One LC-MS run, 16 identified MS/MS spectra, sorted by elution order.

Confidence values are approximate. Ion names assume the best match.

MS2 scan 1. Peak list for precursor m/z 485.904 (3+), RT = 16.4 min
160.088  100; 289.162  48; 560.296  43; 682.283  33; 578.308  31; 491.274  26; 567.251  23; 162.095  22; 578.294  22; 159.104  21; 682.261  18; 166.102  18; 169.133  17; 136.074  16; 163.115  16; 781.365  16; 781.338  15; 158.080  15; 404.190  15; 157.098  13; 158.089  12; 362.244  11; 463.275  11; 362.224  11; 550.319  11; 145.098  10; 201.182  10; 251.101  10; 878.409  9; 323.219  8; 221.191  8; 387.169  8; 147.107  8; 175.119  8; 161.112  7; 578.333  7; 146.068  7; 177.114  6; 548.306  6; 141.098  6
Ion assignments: 136.07: immonium Y; 158.09: y1-17; 175.12: y1; 289.16: y3; 404.19: y4; 463.28: a2; 491.27: b2; 550.32: a3; 560.30: b3-18; 567.25: y5; 578.31: b3; 682.28: y6; 781.34: y7; 878.41: y8
Call: [+304.2054]-GESPVDYDGGR
Confidence: confident, 99%
Other contenders: none
Formula: C54[13C]7H94N17[15N]O23; Calculated monoisotopic mass: 1454.6944 Da; Bonds covered: 8 of 10; Precursor neutral mass: 1454.690 Da

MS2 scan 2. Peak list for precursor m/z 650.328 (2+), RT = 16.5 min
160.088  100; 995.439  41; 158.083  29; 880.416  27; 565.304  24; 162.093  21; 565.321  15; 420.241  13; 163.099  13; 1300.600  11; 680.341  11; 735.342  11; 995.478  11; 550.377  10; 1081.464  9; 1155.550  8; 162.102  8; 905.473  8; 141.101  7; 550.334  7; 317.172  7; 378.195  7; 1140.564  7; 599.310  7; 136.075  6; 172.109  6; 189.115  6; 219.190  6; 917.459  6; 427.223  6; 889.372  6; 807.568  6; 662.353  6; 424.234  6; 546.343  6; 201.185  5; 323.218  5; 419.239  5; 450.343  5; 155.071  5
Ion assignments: 136.08: immonium Y; 420.24: b1; 565.30: y5; 680.34: y6; 735.34: b4; 880.42: y8
Call: [+304.2054]-DAEDAVYGR
Confidence: probable, 90%
Other contenders: none
Formula: C48[13C]7H86N15[15N]O20; Calculated monoisotopic mass: 1298.6409 Da; Bonds covered: 3 of 8; Precursor neutral mass: 1298.641 Da

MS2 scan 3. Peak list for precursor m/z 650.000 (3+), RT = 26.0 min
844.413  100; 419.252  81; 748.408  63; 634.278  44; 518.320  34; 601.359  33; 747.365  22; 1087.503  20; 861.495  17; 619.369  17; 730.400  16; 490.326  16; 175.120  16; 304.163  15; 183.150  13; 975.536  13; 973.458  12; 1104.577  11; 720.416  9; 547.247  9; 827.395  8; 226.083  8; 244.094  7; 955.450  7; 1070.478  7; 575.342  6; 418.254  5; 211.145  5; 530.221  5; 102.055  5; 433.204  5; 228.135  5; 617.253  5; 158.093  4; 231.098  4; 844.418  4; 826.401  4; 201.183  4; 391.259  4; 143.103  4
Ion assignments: 102.06: immonium E; 158.09: y1-17; 175.12: y1; 183.15: PL-28 internal; 211.15: PL internal; 226.08: NE-18 internal; 228.14: LN internal; 231.10: TE internal; 244.09: NE internal; 304.16: y2; 391.26: a1; 419.25: b1; 433.20: y3; 490.33: a2; 518.32: b2; 530.22: y4-17; 547.25: y4; 601.36: b3-18; 617.25: y5-17; 619.37: b3; 634.28: y5; 720.42: a4; 730.40: b4-18; 747.37: y6; 748.41: b4; 826.40: y7-18; 827.40: y7-17; 844.42: y7; 861.50: b5; 955.45: y8-18; 973.46: y8; 975.54: b6; 1070.48: y9-17; 1087.50: y9; 1104.58: b7
Call: [+304.2054]-NVTELNEPLSNEER
Confidence: confident, 99%
Other contenders: none
Formula: C74[13C]7H134N23[15N]O31; Calculated monoisotopic mass: 1946.9852 Da; Bonds covered: 13 of 13; Precursor neutral mass: 1946.978 Da

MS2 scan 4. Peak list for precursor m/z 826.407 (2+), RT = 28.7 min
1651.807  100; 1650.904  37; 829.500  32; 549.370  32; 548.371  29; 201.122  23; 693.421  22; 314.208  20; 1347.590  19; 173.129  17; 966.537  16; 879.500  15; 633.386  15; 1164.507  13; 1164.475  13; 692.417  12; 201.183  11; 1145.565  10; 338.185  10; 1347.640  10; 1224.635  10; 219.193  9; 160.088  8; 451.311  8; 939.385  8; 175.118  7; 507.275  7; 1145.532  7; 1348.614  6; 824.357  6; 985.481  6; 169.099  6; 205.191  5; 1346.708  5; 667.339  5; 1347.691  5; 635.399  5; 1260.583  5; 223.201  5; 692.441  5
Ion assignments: 175.12: y1; 338.19: y2; 507.28: b2; 667.34: y5; 985.48: b6; 1145.53: y9; 1260.58: y10; 1651.81: precursor
Call: [+304.2054]-SDSYVELSEYR
Confidence: probable, 90%
Other contenders: none
Formula: C65[13C]7H110N17[15N]O26; Calculated monoisotopic mass: 1650.8044 Da; Bonds covered: 5 of 10; Precursor neutral mass: 1650.799 Da

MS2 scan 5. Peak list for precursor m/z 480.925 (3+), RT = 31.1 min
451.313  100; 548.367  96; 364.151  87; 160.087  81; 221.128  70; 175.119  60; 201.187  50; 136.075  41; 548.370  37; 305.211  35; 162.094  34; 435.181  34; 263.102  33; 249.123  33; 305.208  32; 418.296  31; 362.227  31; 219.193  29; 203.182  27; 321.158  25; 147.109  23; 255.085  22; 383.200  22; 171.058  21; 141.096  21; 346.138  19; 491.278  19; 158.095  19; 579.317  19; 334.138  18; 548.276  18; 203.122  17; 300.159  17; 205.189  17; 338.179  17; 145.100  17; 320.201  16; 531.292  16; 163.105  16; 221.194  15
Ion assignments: 136.08: immonium Y; 158.10: y1-17; 175.12: y1; 305.21: intact tag; 321.16: y2-17; 338.18: y2; 383.20: y6^2; 418.30: b1; 579.32: y4
Call: [+304.2054]-LEEADQLYR
Confidence: confident, 98%
Other contenders: none
Formula: C56[13C]7H101N16[15N]O21; Calculated monoisotopic mass: 1439.7563 Da; Bonds covered: 5 of 8; Precursor neutral mass: 1439.753 Da

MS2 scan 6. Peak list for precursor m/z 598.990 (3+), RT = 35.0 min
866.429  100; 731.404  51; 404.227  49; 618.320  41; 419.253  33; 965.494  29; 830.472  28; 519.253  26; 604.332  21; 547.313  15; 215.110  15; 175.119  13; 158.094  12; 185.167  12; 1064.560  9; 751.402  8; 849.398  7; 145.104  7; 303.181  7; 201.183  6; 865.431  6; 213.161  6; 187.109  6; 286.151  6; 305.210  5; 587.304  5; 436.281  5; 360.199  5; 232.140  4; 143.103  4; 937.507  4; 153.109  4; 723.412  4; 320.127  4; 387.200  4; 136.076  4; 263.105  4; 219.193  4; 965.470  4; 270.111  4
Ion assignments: 158.09: y1-17; 175.12: y1; 213.16: VL internal; 215.11: y2-17; 232.14: y2; 286.15: y3-17; 303.18: y3; 305.21: intact tag; 387.20: y4-17; 404.23: y4; 419.25: b1; 519.25: y5; 547.31: b2; 587.30: b3-17; 604.33: b3; 618.32: y6; 723.41: a4; 731.40: y7; 751.40: b4; 830.47: y8; 849.40: b5-17; 866.43: b5; 937.51: a6; 965.49: b6; 1064.56: b7
Call: [+304.2054]-NQGFDVVLVDTAGR
Confidence: confident, 99%
Other contenders: none
Formula: C71[13C]7H127N22[15N]O25; Calculated monoisotopic mass: 1793.9579 Da; Bonds covered: 13 of 13; Precursor neutral mass: 1793.948 Da

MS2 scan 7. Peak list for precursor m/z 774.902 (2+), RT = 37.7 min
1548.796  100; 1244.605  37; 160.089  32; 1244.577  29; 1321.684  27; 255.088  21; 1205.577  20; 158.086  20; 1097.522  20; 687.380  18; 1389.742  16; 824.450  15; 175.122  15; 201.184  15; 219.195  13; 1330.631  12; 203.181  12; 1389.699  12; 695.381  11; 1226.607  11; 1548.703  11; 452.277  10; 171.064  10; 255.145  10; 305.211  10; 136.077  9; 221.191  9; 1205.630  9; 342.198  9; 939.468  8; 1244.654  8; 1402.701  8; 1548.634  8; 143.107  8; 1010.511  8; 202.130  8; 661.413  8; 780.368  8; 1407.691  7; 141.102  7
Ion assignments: 136.08: immonium Y; 175.12: y1; 255.15: y2-17; 452.28: b1; 695.38: y5; 939.47: y7; 1010.51: y8; 1097.52: y9; 1548.80: precursor
Call: [+304.2054]-FSADEYFIPR
Confidence: probable, 90%
Other contenders: none
Formula: C66[13C]7H105N16[15N]O20; Calculated monoisotopic mass: 1547.7927 Da; Bonds covered: 5 of 9; Precursor neutral mass: 1547.789 Da

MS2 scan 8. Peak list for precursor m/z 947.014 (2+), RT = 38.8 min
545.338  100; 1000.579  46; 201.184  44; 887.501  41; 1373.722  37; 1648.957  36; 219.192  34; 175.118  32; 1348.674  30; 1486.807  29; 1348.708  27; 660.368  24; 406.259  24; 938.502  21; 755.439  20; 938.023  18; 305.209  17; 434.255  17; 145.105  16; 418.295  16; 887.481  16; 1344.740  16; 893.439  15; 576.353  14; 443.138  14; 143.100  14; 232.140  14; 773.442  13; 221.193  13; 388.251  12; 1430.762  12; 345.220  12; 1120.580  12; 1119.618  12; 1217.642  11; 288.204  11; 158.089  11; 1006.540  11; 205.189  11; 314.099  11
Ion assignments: 175.12: y1; 232.14: y2; 314.10: b3-18; 345.22: y3; 443.14: b4-18; 545.34: y5; 660.37: y6; 755.44: y7-18; 773.44: y7; 887.50: y8; 893.44: b5; 938.02: precursor-18^2; 938.50: precursor-17^2; 1000.58: y9; 1006.54: b6; 1120.58: b7; 1348.67: b9; 1648.96: y12
Call: [+42.0106]-SDSEK[+304.2054]LNLDSIIGR
Confidence: confident, 99%
Other contenders: none
Formula: C73[13C]7H137N22[15N]O29; Calculated monoisotopic mass: 1892.0158 Da; Bonds covered: 9 of 13; Precursor neutral mass: 1892.013 Da

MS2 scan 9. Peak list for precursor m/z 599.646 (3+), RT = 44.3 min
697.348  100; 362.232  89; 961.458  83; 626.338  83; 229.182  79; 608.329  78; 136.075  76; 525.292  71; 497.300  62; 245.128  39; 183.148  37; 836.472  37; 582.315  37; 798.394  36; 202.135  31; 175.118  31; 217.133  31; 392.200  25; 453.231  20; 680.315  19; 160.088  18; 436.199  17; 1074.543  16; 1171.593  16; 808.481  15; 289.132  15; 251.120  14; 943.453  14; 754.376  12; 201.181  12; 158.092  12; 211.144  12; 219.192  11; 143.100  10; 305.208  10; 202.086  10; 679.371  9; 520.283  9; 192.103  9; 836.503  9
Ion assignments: 136.08: immonium Y; 158.09: y1-17; 175.12: y1; 183.15: PI-28 internal; 211.14: PI internal; 217.13: PF-28 internal; 245.13: PF internal; 289.13: y2-17; 362.23: b1; 436.20: y3-17; 453.23: y3; 497.30: a2; 525.29: b2; 608.33: b3-18; 626.34: b3; 680.32: y5-17; 697.35: y5; 798.39: y6; 808.48: a5; 836.47: b5; 943.45: y7-18; 961.46: y7; 1074.54: y8; 1171.59: y9
Call: [+304.2054]-GYTPIYTPFFMR
Confidence: confident, 99%
Other contenders: none
Formula: C80[13C]7H125N18[15N]O20S; Calculated monoisotopic mass: 1795.9274 Da; Bonds covered: 9 of 11; Precursor neutral mass: 1795.916 Da

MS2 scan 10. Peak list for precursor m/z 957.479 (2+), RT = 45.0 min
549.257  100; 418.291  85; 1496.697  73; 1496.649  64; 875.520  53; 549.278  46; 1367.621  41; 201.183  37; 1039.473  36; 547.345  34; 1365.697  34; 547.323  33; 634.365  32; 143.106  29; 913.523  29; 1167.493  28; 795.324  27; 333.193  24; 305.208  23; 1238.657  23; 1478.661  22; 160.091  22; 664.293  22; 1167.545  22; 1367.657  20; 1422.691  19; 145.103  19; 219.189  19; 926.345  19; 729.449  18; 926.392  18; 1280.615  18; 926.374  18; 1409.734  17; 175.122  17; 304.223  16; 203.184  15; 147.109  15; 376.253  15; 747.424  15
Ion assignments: 175.12: y1; 333.19: y3; 418.29: b1; 547.35: b2; 549.26: y5; 634.37: b3; 664.29: y6; 729.45: b4-18; 795.32: y7; 875.52: b5; 926.37: y8; 1039.47: y9; 1167.49: y10; 1280.62: y11; 1365.70: b9; 1367.62: y12; 1478.66: y13-18; 1496.65: y13
Call: [+304.2054]-IESIQLMMDSETGR
Confidence: confident, 99%
Other contenders: none
Formula: C72[13C]7H136N21[15N]O28S2; Calculated monoisotopic mass: 1912.9541 Da; Bonds covered: 11 of 13; Precursor neutral mass: 1912.943 Da

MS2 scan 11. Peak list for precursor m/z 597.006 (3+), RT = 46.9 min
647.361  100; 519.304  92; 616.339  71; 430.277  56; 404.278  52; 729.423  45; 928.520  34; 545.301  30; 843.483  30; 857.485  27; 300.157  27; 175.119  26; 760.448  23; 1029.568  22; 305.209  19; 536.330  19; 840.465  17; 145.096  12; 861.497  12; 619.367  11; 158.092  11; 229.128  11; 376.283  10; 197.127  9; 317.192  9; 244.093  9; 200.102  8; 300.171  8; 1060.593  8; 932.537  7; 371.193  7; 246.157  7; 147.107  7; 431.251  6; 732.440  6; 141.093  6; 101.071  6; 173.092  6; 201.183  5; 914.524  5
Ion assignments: 101.07: immonium Q; 145.10: TA-28 internal; 158.09: y1-17; 173.09: TA internal; 175.12: y1; 200.10: AQ internal; 229.13: y2-17; 244.09: DQ internal; 246.16: y2; 300.16: y6-17^2; 317.19: y3; 371.19: ADLA internal; 376.28: a1; 404.28: b1; 430.28: y4; 519.30: b2; 545.30: y5; 616.34: y6; 619.37: a3; 647.36: b3; 729.42: y7; 760.45: b4; 840.47: y8-17; 843.48: b5-18; 857.49: y8; 861.50: b5; 914.52: b6-18; 928.52: y9; 932.54: b6; 1029.57: y10; 1060.59: b7
Call: [+304.2054]-VDQLTAQLADLAAR
Confidence: confident, 99%
Other contenders: none
Formula: C70[13C]7H133N22[15N]O25; Calculated monoisotopic mass: 1788.0048 Da; Bonds covered: 13 of 13; Precursor neutral mass: 1787.996 Da

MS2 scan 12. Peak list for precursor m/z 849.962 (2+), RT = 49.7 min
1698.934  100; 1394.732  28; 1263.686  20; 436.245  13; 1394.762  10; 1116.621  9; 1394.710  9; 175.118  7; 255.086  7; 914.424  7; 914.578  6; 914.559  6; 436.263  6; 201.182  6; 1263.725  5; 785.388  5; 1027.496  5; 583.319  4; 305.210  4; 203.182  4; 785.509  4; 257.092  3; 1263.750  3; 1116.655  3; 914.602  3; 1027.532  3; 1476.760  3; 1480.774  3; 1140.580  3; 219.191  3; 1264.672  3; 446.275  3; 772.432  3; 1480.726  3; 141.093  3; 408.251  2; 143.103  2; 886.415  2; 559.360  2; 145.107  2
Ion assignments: 175.12: y1; 305.21: intact tag; 408.25: a1; 436.25: b1; 446.28: y4; 559.36: y5; 583.32: b2; 785.39: b4; 785.51: y7; 914.42: b5; 914.56: y8; 1027.50: b6; 1116.62: y10; 1140.58: b7; 1263.69: y11; 1698.93: precursor
Call: [+304.2054]-MFSDEILLSLAR
Confidence: probable, 90%
Other contenders: none
Formula: C69[13C]7H127N18[15N]O22S; Calculated monoisotopic mass: 1697.9329 Da; Bonds covered: 8 of 11; Precursor neutral mass: 1697.909 Da

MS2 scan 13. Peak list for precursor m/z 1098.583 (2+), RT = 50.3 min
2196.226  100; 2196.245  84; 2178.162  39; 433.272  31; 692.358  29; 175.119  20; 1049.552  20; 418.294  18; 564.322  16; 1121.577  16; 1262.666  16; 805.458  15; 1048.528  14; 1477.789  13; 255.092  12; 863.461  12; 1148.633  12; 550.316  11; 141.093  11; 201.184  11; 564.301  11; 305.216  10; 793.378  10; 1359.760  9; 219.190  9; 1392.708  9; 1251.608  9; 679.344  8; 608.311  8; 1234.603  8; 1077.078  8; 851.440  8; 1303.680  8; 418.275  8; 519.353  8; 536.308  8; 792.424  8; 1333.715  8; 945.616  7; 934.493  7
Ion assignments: 175.12: y1; 433.27: b1; 536.31: a2; 564.32: b2; 679.34: y5; 692.36: b3; 792.42: y6; 805.46: b4; 863.46: y7; 934.49: b5; 1048.53: b6; 1049.55: y9; 1148.63: y10; 1262.67: y11; 1333.72: b9
Call: [+304.2054]-QMQLENVSVALEFLDR
Confidence: confident, 99%
Other contenders: none
Formula: C89[13C]7H158N25[15N]O30S; Calculated monoisotopic mass: 2195.1563 Da; Bonds covered: 11 of 15; Precursor neutral mass: 2195.151 Da

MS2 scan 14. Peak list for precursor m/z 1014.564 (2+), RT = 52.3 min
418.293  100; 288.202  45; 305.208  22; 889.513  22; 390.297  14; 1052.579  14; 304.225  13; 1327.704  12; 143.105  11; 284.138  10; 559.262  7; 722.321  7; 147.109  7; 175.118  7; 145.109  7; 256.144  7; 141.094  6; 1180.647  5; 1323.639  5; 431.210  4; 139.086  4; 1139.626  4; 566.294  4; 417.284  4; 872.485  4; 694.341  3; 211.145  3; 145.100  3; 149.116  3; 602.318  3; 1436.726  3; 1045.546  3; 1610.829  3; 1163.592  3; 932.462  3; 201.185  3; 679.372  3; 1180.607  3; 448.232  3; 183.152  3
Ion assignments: 175.12: y1; 211.15: PI internal; 256.14: PW-28 internal; 284.14: PW internal; 288.20: y2; 390.30: a1; 418.29: b1; 431.21: PWF internal; 559.26: PWFQ internal; 566.29: y4; 602.32: PIIYD internal; 679.37: y5; 872.49: y7-17; 889.51: y7; 1052.58: y8; 1139.63: b6; 1163.59: y9-17; 1180.65: y9; 1327.70: y10; 1610.83: y12
Call: [+304.2054]-IPWFQYPIIYDIR
Confidence: confident, 99%
Other contenders: none
Formula: C94[13C]7H146N21[15N]O22; Calculated monoisotopic mass: 2027.1187 Da; Bonds covered: 9 of 12; Precursor neutral mass: 2027.113 Da

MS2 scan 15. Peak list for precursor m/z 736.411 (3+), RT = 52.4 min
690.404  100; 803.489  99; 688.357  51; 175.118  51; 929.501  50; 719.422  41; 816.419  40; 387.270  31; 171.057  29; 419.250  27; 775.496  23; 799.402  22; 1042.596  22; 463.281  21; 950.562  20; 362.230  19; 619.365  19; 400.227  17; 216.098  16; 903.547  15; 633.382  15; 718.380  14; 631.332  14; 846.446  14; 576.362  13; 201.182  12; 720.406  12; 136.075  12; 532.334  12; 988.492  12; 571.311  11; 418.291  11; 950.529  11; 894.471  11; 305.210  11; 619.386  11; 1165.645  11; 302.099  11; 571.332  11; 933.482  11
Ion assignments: 175.12: y1; 216.10: SQ internal; 302.10: GED internal; 305.21: intact tag; 362.23: b1; 387.27: y3; 463.28: b2; 576.36: b3; 631.33: y5; 633.38: b4; 688.36: y6; 690.40: b5; 775.50: a6; 799.40: y7-17; 803.49: b6; 816.42: y7; 929.50: y8; 950.56: b7; 1042.60: y9; 1165.65: b9
Call: [+304.2054]-GTLGGLFSQILQGEDIVR
Confidence: confident, 99%
Other contenders: none
Formula: C91[13C]7H163N26[15N]O30; Calculated monoisotopic mass: 2206.2264 Da; Bonds covered: 14 of 17; Precursor neutral mass: 2206.211 Da

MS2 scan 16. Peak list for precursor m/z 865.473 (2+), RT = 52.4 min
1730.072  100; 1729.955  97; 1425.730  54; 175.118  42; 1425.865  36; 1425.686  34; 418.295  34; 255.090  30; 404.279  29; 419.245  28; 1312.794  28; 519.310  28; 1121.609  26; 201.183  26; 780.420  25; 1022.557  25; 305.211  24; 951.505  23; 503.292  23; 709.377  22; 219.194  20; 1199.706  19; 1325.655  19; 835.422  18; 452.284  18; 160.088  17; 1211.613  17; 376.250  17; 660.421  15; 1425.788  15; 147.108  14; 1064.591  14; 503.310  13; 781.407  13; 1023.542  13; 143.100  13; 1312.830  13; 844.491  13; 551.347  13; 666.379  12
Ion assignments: 175.12: y1; 305.21: intact tag; 452.28: b1; 551.35: b2; 666.38: b3; 951.51: y7; 1064.59: y8; 1729.96: precursor
Call: [+304.2054]-FVDILTNWYVR
Confidence: probable, 90%
Other contenders: none
Formula: C76[13C]7H124N19[15N]O20; Calculated monoisotopic mass: 1728.9506 Da; Bonds covered: 5 of 10; Precursor neutral mass: 1728.931 Da

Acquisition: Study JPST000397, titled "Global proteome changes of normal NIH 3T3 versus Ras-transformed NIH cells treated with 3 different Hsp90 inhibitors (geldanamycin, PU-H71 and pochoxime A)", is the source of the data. Sample from Mus musculus. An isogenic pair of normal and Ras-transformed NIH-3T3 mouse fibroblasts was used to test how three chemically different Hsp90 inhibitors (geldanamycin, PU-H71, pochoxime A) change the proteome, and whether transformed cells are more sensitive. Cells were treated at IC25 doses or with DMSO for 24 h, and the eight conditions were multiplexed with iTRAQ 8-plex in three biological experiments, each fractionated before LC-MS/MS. Cell pellets after 24 h inhibitor or DMSO treatment; tryptic digestion, iTRAQ 8-plex labelling, peptide fractionation, LC-MS/MS on TripleTOF 5600, quantification with ProteinPilot. Sample details: material: cultured fibroblast cells; time: 24 h treatment; medium: DMEM with 10% fetal bovine serum; mixed in run: normal NIH-3T3 and Ras-transformed NIH-3T3 cells treated with vehicle (DMSO), geldanamycin, PU-H71 or pochoxime A. Cleaved with trypsin. The instrument was TripleTOF 5600.